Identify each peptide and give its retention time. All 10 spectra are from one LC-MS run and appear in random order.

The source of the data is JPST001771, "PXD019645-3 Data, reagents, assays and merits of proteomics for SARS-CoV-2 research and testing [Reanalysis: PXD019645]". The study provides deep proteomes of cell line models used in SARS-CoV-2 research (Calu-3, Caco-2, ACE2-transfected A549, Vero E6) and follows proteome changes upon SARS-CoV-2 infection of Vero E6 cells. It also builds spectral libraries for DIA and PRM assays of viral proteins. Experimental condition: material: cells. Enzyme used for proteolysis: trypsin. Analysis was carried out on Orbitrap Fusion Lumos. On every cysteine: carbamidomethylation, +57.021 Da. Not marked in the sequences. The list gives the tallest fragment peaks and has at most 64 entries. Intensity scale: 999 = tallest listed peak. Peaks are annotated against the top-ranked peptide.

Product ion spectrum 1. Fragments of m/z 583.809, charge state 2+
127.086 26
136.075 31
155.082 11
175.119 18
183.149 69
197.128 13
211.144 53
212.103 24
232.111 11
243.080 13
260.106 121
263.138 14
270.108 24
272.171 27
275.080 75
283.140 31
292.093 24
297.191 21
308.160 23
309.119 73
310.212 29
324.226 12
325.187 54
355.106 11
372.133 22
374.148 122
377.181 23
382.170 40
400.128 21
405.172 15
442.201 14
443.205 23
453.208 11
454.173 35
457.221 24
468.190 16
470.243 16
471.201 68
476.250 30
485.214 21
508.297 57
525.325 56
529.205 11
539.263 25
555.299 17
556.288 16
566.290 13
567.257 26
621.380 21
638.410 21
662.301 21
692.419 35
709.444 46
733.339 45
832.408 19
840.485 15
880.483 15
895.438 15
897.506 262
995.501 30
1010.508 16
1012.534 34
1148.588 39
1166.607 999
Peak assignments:
ion	m/z
a2	127.086
b2	155.082
y1	175.119
int(GMA)	260.106
b3	270.108
y2	272.171
b4-18	309.119
y4-17	508.297
y4	525.325
b6	529.205
y10^2	555.299
y5-17	621.380
y5	638.410
y6-17	692.419
y6	709.444
y7	840.485
y8-17	880.483
b9	895.438
y8	897.506
y9-17	995.501
y9	1012.534
precursor	1166.607
Rank 1: GPDGMALPRPR
Chance of being right: 0.99
Could also be: none close
RT: 6.3 min

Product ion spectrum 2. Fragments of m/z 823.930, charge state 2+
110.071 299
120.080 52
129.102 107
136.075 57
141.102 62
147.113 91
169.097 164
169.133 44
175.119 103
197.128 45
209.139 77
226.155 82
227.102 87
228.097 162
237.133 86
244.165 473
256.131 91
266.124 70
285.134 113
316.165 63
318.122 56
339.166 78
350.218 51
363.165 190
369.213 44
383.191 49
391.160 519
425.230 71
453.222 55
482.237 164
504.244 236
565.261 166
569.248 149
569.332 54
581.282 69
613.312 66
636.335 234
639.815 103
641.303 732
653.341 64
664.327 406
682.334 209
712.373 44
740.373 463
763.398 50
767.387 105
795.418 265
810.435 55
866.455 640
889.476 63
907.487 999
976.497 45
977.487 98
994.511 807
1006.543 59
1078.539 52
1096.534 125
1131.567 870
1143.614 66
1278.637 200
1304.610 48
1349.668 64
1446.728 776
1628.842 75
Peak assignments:
ion	m/z
H immonium	110.071
F immonium	120.080
int(PA-28)	141.102
int(PA)	169.097
y1	175.119
int(SPA)	256.131
int(HQ)	266.124
int(FH)	285.134
int(PAF)	316.165
y2-17	318.122
b4	369.213
int(PAFH)	453.222
y4	569.248
int(PAFHQ)	581.282
b6	653.341
y5-18	664.327
y5	682.334
y13^2	767.387
y6	795.418
y7	866.455
y8-18	976.497
y8-17	977.487
y8	994.511
y9	1131.567
y10	1278.637
y11	1349.668
y12	1446.728
Rank 1: LSPAFHQALLSFCR
Chance of being right: 0.99
Could also be: none close
RT: 11.2 min

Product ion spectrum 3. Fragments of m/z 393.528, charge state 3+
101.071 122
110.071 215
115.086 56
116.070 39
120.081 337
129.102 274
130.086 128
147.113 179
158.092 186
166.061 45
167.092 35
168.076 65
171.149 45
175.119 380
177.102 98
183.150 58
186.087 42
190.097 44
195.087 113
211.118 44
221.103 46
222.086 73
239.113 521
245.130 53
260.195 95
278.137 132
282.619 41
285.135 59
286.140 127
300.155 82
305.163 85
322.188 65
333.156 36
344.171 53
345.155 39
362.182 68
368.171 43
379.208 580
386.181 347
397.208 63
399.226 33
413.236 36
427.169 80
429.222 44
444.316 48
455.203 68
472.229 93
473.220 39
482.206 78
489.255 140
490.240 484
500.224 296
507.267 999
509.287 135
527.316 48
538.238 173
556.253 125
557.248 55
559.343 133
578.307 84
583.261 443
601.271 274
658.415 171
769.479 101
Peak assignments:
ion	m/z
Q immonium	101.071
H immonium	110.071
F immonium	120.081
y1-17	158.092
y1	175.119
int(QG)	186.087
a2	211.118
b2-18	221.103
b2	239.113
int(HF)	285.135
y2-17	305.163
y2	322.188
int(QGF)	333.156
y3-17	362.182
b3-18	368.171
y3	379.208
b3	386.181
a4	472.229
y4-18	489.255
y4-17	490.240
b4	500.224
y4	507.267
y5	578.307
b5-18	583.261
b5	601.271
Rank 1: THFNTAQGFR
Chance of being right: 0.99
Could also be: none close
RT: 4.5 min

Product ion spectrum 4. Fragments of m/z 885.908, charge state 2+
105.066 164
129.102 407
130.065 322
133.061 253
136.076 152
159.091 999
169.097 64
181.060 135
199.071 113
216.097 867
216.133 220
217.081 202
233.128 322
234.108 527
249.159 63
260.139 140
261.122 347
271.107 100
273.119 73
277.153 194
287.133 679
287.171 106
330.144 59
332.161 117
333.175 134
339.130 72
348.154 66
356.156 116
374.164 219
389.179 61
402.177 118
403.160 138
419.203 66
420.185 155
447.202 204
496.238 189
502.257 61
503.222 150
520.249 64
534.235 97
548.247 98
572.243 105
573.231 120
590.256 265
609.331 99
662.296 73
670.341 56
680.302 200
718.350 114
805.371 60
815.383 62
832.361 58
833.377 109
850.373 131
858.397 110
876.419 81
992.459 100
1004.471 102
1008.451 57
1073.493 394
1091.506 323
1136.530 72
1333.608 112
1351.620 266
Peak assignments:
ion	m/z
y1	133.061
Y immonium	136.076
W immonium	159.091
int(PA)	169.097
b2-17	199.071
b2	216.097
int(SK)	216.133
y2-17	217.081
int(PY-28)	233.128
y2	234.108
int(PY)	261.122
b3	287.133
int(ASK)	287.171
int(SPY-18)	330.144
int(PAY)	332.161
int(SPY)	348.154
b4-18	356.156
b4	374.164
int(PAYG)	389.179
y3-18	402.177
y3-17	403.160
y3	420.185
int(PYW)	447.202
b5	502.257
int(PAYGN)	503.222
int(SPYW)	534.235
int(PYWT)	548.247
int(PAYGNS)	590.256
y5-18	662.296
b7	670.341
y5	680.302
y15-18^2	833.377
b10	1004.471
b11-18	1073.493
b11	1091.506
b13-18	1333.608
b13	1351.620
Rank 1: SQASKPAYGNSPYWTN
Chance of being right: 0.99
Could also be: none close
RT: 7.7 min

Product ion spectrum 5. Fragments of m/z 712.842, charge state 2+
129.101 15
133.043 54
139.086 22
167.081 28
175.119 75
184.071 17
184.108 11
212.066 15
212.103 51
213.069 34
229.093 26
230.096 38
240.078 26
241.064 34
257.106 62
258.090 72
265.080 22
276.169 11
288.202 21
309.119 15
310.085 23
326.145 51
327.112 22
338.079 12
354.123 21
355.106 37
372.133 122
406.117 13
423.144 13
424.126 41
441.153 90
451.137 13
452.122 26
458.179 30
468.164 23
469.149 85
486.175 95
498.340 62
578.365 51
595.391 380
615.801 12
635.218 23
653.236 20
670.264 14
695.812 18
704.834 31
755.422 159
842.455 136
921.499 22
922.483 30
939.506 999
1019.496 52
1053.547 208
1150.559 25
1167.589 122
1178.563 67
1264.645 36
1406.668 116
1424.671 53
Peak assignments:
ion	m/z
a1	133.043
y1	175.119
int(PN-28)	184.108
int(PN)	212.103
int(NN)	229.093
a2	230.096
b2-18	240.078
b2	258.090
y2	288.202
int(PNN)	326.145
b3-18	354.123
b3-17	355.106
b3	372.133
a4	458.179
b4-18	468.164
b4-17	469.149
b4	486.175
y4	498.340
y5-17	578.365
y5	595.391
b6-17	653.236
b6	670.264
y6	755.422
y7	842.455
y8-18	921.499
y8-17	922.483
y8	939.506
y9	1053.547
y10-17	1150.559
y10	1167.589
y11	1264.645
precursor	1424.671
Rank 1: CPNNPSCPPLLR
Chance of being right: 0.99
Could also be: none close
RT: 7.9 min

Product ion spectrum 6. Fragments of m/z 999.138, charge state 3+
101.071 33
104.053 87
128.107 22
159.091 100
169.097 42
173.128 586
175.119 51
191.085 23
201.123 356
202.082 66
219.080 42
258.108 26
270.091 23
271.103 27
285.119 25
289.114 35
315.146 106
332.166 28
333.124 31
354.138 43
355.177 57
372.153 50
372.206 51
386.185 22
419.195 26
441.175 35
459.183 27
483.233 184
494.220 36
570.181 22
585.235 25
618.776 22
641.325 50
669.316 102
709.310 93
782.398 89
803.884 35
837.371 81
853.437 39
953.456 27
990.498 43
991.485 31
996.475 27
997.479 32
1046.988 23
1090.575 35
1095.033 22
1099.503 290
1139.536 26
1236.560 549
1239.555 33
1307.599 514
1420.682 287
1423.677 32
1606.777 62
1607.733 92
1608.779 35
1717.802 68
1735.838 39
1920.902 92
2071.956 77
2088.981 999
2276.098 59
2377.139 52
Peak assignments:
ion	m/z
Q immonium	101.071
M immonium	104.053
W immonium	159.091
int(PA)	169.097
a2	173.128
y1	175.119
int(MS-28)	191.085
b2	201.123
int(SN)	202.082
int(MS)	219.080
int(SNS-18)	271.103
int(SNS)	289.114
int(WQ)	315.146
b3	332.166
int(MSN)	333.124
int(PAW)	355.177
int(AWQ)	386.185
b4	419.195
int(PAWQ)	483.233
y4	494.220
int(PAWQW)	669.316
y6	709.310
int(PAWQWL)	782.398
y13^2	803.884
y7	837.371
y16^2	996.475
y9	1099.503
y10	1236.560
y11	1307.599
y12	1420.682
y14-17	1717.802
y15	1920.902
y17-17	2071.956
y17	2088.981
Rank 1: TVMSNSTSVPAWQWLAHVYQSQGMMR
Chance of being right: 0.99
Could also be: none close
RT: 15.4 min

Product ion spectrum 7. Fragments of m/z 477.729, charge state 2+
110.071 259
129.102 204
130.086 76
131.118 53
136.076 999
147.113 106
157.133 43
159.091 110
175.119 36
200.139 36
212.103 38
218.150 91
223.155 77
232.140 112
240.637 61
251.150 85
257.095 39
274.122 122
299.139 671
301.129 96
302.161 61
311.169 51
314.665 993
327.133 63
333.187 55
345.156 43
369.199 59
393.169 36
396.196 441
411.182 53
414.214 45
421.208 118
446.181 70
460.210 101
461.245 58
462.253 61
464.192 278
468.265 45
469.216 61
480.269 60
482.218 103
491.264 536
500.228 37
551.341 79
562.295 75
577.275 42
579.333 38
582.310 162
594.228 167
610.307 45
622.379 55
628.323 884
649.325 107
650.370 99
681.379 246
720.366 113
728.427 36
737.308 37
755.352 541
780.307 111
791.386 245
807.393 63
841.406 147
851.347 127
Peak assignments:
ion	m/z
H immonium	110.071
y1-18	129.102
y1-17	130.086
Y immonium	136.076
y1	147.113
y2-18	200.139
y2	218.150
int(HI-28)	223.155
int(HI)	251.150
a2	299.139
int(YH)	301.129
y5^2	314.665
b2	327.133
int(ICA)	345.156
y6^2	396.196
int(HIC)	411.182
int(YHI)	414.214
b3-18	446.181
b3	464.192
precursor-17^2	469.216
int(HICA)	482.218
y4	491.264
b4	577.275
y5	628.323
b5	737.308
y6	791.386
Rank 1: YYHICAK
Chance of being right: 0.99
Could also be: none close
Probable second peptide in the scan: ICVNVHGR (2+, m/z 477.75): y1 175.119, y2 232.140, b2 274.122, y3 369.199, y4 468.265, y5 582.310, y6 681.379, y7 841.406
RT: 3.8 min

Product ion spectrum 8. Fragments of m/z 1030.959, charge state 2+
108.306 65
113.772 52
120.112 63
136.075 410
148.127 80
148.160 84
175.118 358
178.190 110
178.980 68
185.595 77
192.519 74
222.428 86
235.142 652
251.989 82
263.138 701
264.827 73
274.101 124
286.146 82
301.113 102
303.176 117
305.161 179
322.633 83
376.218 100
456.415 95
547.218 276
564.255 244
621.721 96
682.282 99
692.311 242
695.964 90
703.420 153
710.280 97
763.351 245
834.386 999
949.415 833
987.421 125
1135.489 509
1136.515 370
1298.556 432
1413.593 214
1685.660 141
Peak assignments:
ion	m/z
Y immonium	136.075
y1	175.118
a2	235.142
b2	263.138
int(SGE)	274.101
y2-17	286.146
int(GEN)	301.113
y2	303.176
b3	376.218
y4-17	547.218
y4	564.255
y5	692.311
b7	763.351
y7	834.386
y8	949.415
y9	1135.489
b11	1298.556
Rank 1: VYLSGENYWDAAQTCQR
Chance of being right: 0.99
Could also be: none close
RT: 10.8 min

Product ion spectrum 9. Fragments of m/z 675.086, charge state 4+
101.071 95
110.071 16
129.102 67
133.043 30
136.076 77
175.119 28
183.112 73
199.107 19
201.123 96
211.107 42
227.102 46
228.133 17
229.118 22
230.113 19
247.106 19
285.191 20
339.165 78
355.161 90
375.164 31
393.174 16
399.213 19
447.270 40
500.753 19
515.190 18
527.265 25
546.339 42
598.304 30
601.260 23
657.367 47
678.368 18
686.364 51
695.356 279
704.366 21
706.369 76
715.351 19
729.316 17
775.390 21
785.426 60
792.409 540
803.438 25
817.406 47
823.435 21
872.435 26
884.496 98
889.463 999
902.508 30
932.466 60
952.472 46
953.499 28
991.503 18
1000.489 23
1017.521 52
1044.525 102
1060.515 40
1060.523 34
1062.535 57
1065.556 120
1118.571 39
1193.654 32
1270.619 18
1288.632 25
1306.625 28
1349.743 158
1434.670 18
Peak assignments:
ion	m/z
Q immonium	101.071
H immonium	110.071
C(cam) immonium	133.043
Y immonium	136.076
y1	175.119
int(PE-28)	199.107
a2	201.123
b2-18	211.107
int(PE)	227.102
int(VQ)	228.133
b2	229.118
int(TQ)	230.113
b3-18	339.165
int(PEQ)	355.161
int(QYT-18)	375.164
int(QYT)	393.174
y3	399.213
int(PLHV)	447.270
y9-17^2	500.753
int(CPEQ)	515.190
y4	527.265
int(PLHVV)	546.339
y5	598.304
b6-18	686.364
y6	695.356
b6	704.366
int(PLHVVC)	706.369
y7-17	775.390
b7-18	785.426
y7	792.409
b7	803.438
y8-17	872.435
b8-18	884.496
y8	889.463
b8	902.508
y9-17	1000.489
y9	1017.521
b9-18	1044.525
b9	1062.535
y10	1118.571
b11-18	1270.619
b11	1288.632
Rank 1: EVQPLHVVCPEQYTQPPPAQSHR
Chance of being right: 0.99
Could also be: none close
RT: 8.5 min

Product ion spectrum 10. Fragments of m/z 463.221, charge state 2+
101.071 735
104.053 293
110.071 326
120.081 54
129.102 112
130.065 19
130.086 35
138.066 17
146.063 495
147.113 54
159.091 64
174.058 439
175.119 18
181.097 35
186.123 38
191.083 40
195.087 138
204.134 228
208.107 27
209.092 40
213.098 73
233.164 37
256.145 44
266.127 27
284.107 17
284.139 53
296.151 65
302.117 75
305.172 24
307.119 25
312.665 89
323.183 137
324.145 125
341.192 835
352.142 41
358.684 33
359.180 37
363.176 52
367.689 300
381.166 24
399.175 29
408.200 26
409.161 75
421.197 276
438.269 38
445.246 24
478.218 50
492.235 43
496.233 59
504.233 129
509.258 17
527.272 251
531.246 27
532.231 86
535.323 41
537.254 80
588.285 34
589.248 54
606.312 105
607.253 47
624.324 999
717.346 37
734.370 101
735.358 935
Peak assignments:
ion	m/z
Q immonium	101.071
M immonium	104.053
H immonium	110.071
y1-18	129.102
y1-17	130.086
a1	146.063
y1	147.113
W immonium	159.091
b1	174.058
y2-18	186.123
int(HG)	195.087
y2	204.134
int(PW-28)	256.145
b2-18	284.107
int(PW)	284.139
int(WH-28)	296.151
b2	302.117
y5^2	312.665
y3-18	323.183
int(WH)	324.145
y3	341.192
int(WHG)	381.166
int(PWH)	421.197
int(PWHG)	478.218
y4-18	509.258
y4	527.272
y5	624.324
y6-17	735.358
Rank 1: [+42.0106]-MQPWHGK
Chance of being right: 0.99
Could also be: none close
RT: 6.8 min